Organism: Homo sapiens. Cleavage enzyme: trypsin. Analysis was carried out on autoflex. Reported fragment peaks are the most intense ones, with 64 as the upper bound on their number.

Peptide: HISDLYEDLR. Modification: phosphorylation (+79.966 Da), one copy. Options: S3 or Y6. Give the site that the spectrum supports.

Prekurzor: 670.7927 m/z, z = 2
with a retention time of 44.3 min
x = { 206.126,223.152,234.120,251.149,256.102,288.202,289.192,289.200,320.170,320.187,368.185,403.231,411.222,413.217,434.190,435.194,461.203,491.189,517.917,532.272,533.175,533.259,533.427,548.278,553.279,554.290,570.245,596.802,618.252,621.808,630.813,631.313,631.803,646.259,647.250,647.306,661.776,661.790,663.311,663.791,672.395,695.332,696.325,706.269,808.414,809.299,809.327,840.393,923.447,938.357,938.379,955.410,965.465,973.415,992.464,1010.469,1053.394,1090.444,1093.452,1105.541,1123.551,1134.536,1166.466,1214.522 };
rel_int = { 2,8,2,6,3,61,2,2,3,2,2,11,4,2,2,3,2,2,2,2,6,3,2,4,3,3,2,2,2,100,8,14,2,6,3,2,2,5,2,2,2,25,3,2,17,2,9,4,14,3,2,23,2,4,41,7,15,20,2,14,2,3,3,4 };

S3 is the modified position, so the peptide reads HIS[Phospho]DLYEDLR. The observation of y5 at 695.332, y6 at 808.414 and y7 at 923.447 is consistent with S3 and inconsistent with Y6.

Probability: 99%
What each peak is: y2 +LR at 288.202 | y3 +D at 403.231 | y4 +E at 532.272 | y5 +Y at 695.332 | y6 +L at 808.414 | y7 +D at 923.447 | y8 +S[Phospho] at 1090.444 | b2 +HI at 251.149 | b4 +S[Phospho]D at 533.175 | b5 +L at 646.259 | b6 +Y at 809.327 | b7 +E at 938.357 | b8 +D at 1053.394 | b9 +L at 1166.466 | y8-98 at 992.464 | y9-98 at 1105.541 | y9-98^2 at 553.279 | b3-98 at 320.170 | b4-98 at 435.194 | b5-98 at 548.278 | b7-98 at 840.393 | b8-98 at 955.410 | a2 at 223.152 | precursor-98^2 at 621.808 | precursor-18^2 at 661.790